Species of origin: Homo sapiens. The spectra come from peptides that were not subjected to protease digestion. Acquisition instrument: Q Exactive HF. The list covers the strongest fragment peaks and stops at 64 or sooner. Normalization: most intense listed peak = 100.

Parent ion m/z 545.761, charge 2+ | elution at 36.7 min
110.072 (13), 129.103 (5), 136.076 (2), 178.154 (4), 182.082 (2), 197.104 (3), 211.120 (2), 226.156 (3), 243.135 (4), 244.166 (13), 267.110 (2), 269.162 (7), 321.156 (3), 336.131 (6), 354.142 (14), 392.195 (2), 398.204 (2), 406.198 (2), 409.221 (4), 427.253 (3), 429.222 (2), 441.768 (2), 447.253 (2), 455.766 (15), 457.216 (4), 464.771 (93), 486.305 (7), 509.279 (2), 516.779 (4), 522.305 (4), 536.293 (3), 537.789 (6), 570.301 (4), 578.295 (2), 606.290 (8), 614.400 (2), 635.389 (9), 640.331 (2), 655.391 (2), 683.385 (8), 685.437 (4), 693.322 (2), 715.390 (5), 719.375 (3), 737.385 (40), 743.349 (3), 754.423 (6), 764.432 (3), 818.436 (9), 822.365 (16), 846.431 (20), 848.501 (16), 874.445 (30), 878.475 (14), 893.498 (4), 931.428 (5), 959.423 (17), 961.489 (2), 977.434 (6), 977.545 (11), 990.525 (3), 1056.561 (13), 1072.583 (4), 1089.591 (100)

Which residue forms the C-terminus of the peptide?
Leucine or isoleucine (L/I)

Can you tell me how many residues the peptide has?
The peptide has 9 residues.

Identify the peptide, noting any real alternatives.
SEHPELEHI (0.99)

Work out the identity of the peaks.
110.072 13 imm. H
129.103 5 n/a
136.076 2 n/a
178.154 4 n/a
182.082 2 n/a
197.104 3 n/a
211.120 2 n/a
226.156 3 n/a
243.135 4 n/a
244.166 13 n/a
267.110 2 n/a
269.162 7 y2
321.156 3 n/a
336.131 6 b3-H2O
354.142 14 b3
392.195 2 n/a
398.204 2 y3
406.198 2 n/a
409.221 4 n/a
427.253 3 n/a
429.222 2 n/a
441.768 2 n/a
447.253 2 n/a
455.766 15 n/a
457.216 4 n/a
464.771 93 n/a
486.305 7 n/a
509.279 2 n/a
516.779 4 n/a
522.305 4 n/a
536.293 3 n/a
537.789 6 n/a
570.301 4 n/a
578.295 2 n/a
606.290 8 internal PELEH
614.400 2 n/a
635.389 9 n/a
640.331 2 y5
655.391 2 n/a
683.385 8 n/a
685.437 4 n/a
693.322 2 b6
715.390 5 n/a
719.375 3 y6-H2O
737.385 40 y6
743.349 3 n/a
754.423 6 n/a
764.432 3 n/a
818.436 9 n/a
822.365 16 b7
846.431 20 n/a
848.501 16 n/a
874.445 30 y7
878.475 14 n/a
893.498 4 n/a
931.428 5 a8
959.423 17 b8
961.489 2 n/a
977.434 6 n/a
977.545 11 n/a
990.525 3 n/a
1056.561 13 n/a
1072.583 4 n/a
1089.591 100 n/a
Another precursor seems to contribute: GRNELIARY [z=2] - 182.08: y1; 409.22: y3; 457.22: b4; 522.31: y4; 570.30: b5; 635.39: y5; 683.39: b6; 754.42: b7; 764.43: y6; 878.48: y7